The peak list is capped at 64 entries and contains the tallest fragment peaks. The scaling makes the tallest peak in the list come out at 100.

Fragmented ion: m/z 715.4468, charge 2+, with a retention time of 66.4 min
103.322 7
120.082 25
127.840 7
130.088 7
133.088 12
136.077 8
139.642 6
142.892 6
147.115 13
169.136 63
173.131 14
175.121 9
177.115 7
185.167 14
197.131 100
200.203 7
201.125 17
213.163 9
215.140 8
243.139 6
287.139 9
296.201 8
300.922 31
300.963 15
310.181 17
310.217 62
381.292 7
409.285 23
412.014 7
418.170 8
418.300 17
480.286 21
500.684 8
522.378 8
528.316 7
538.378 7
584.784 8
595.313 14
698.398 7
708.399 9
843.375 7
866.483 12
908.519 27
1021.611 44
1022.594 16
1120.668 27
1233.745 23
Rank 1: PVIVLSLIDGIYK
Estimated probability: 0.99
Close rivals: -
Modified residues: none
Elemental formula: C69H116N14O18
Calculated mass: 1428.8592 Da
Explained intensity: 66%
Interpreted peaks: 130.09 (y1-NH3), 136.08 (immonium Y), 147.12 (y1), 169.14 (a2), 173.13 (int LS-CO), 185.17 (int VI-CO), 197.13 (b2), 201.13 (int LS), 213.16 (int VI), 310.18 (y2), 310.22 (b3), 381.29 (a4), 409.29 (b4), 480.29 (y4), 522.38 (b5), 595.31 (y5), 708.40 (y6), 908.52 (y8), 1021.61 (y9), 1120.67 (y10), 1233.75 (y11)

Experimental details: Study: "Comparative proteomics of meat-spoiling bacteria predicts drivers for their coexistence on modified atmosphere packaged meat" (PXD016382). The sample: material: bacterial cells; medium: meat simulation medium; time: exponential growth phase. Proteolysis was carried out with trypsin. Spectra were recorded on Q Exactive HF-X using HCD fragmentation.